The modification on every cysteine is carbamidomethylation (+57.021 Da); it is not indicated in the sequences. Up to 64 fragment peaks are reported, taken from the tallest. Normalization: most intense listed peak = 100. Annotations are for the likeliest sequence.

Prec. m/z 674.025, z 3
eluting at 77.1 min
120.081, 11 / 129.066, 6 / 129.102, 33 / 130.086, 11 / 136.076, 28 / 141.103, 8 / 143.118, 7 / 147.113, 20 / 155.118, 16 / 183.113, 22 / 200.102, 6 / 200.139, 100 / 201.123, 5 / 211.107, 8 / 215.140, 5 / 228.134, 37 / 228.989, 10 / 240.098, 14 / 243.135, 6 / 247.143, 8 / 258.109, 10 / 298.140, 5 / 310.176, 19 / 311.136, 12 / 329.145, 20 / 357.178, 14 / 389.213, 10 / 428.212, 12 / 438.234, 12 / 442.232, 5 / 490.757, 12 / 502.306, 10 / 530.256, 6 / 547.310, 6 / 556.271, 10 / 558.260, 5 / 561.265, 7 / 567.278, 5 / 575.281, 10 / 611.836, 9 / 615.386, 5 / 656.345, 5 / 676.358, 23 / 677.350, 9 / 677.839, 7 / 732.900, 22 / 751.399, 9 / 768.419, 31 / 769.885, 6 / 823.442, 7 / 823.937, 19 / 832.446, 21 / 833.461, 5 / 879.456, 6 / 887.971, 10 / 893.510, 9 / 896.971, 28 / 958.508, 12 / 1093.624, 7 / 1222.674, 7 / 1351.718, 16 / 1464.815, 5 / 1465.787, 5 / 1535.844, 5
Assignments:
129.066,internal-GA
129.102,y1-18
130.086,y1-17
136.076,immonium Y
147.113,y1
200.102,internal-QA
200.139,a2
211.107,b2-17
215.140,internal-TI
228.134,b2
240.098,internal-EQ-18
243.135,internal-LE
258.109,internal-EQ
310.176,y2
311.136,internal-EQA-18
329.145,internal-EQA
357.178,b3
438.234,y4
442.232,internal-LEQA
547.310,y10^2
556.271,b5
567.278,y5
611.836,y11^2
676.358,y12^2
732.900,y13^2
751.399,y7
768.419,y14^2
823.442,y15-18^2
823.937,y15-17^2
832.446,y15^2
887.971,y16-18^2
896.971,y16^2
1093.624,y10
1222.674,y11
1351.718,y12
1535.844,y14
Call: NLEQAIEETIKALEGAYK
P(correct): 0.99
Runners-up: none found
Bonds covered: 12 of 17
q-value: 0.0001
Neutral mass: 2019.053 Da
Residues the ladder does not order: N1-L2, T9-K11, A12-L13, G15-A16

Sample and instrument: Conditions of this sample: organism: Metallosphaera javensis; material: whole cells; treatment: none (host monoculture). Digest: trypsin. Fragmentation by HCD; spectra measured on Orbitrap Exploris 480.